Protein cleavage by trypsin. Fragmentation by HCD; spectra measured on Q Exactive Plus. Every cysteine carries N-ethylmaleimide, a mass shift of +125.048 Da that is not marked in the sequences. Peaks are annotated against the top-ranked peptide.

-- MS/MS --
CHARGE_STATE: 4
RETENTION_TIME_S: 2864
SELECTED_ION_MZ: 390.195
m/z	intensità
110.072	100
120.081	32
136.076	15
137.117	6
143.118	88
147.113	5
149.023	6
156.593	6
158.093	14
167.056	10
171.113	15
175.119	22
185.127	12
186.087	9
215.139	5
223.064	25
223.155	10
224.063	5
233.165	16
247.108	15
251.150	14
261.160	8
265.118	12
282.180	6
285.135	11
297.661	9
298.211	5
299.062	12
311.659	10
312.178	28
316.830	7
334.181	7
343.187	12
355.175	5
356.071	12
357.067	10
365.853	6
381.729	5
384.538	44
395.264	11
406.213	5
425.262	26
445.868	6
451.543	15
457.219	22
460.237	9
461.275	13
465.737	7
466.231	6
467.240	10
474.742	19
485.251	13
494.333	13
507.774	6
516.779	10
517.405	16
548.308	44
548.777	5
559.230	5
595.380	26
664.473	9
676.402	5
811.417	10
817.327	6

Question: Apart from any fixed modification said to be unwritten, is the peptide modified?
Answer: None.

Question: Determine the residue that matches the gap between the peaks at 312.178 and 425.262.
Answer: The gap comes to 113.084. The residue that fits is leucine or isoleucine (L/I), residue mass 113.084.

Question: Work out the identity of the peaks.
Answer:
175.12: y1 +R
312.18: y2 +H
156.59: y2²⁺
425.26: y3 +I
811.42: y7
406.21: y7²⁺
474.74: y8²⁺ +H
316.83: y8³⁺
365.85: y9³⁺ +F
171.11: b2 +GL
158.09: y1-NH3
465.74: y8-H2O²⁺
466.23: y8-NH3²⁺
143.12: a2
186.09: internal GQ
223.16: internal IH-CO
251.15: internal IH
285.14: internal FH
110.07: Imm-H
120.08: Imm-F
136.08: Imm-Y

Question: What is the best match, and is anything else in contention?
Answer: GLEYFHSNGQIHR
Posterior probability: 99%

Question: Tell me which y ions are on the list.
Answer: y1, y2, y3, y7, y8 and y9.

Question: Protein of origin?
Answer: non-specific serine/threonine protein kinase (fray, A0A126GUV7), residues 309 to 321.

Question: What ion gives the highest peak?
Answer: The annotation at m/z 110.072 is Imm-H, which stands for the immonium ion of histidine.

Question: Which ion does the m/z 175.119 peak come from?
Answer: m/z 175.119, ion y1, the last residue (R), charge 1+.